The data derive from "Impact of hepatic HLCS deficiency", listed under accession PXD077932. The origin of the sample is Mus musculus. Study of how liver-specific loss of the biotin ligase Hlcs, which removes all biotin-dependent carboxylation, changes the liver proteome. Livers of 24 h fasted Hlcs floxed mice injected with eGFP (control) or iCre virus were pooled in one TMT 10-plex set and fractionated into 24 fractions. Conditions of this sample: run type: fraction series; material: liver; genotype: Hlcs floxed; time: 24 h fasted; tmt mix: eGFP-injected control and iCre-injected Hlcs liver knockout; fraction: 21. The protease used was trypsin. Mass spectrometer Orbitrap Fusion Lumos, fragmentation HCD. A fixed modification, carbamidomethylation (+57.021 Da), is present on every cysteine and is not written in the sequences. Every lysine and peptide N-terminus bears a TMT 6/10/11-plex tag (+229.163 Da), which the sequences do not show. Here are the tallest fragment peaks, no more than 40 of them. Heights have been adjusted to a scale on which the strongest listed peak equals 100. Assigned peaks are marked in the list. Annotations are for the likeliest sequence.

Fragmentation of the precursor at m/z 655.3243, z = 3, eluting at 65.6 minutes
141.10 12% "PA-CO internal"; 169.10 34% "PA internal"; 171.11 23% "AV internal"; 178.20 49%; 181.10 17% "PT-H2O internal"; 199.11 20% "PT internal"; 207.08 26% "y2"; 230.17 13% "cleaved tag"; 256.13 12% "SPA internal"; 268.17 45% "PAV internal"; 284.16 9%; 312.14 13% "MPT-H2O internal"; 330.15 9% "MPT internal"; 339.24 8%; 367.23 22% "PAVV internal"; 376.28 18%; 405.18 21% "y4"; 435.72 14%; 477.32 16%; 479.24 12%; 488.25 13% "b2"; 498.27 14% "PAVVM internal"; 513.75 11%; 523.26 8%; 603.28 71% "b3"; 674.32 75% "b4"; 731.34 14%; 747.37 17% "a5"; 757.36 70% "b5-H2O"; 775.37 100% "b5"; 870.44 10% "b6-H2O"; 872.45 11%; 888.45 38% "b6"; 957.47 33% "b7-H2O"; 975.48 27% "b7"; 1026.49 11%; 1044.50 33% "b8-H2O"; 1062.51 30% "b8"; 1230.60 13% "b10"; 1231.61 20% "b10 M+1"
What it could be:
- EEDATLSSPAVVMPTMG 0.99
Modified residues: only the fixed ones
Elemental formula: C80[13C]4H139N18[15N]O30S2
Intensity explained: 82%
Protein match: Methylmalonate-semialdehyde/malonate-semialdehyde dehydrogenase [acylating], mitochondrial (Aldh6a1, Q9EQ20)
Location: 518-534
Protein's organism: Mus musculus
Neutral mass: 1962.951 Da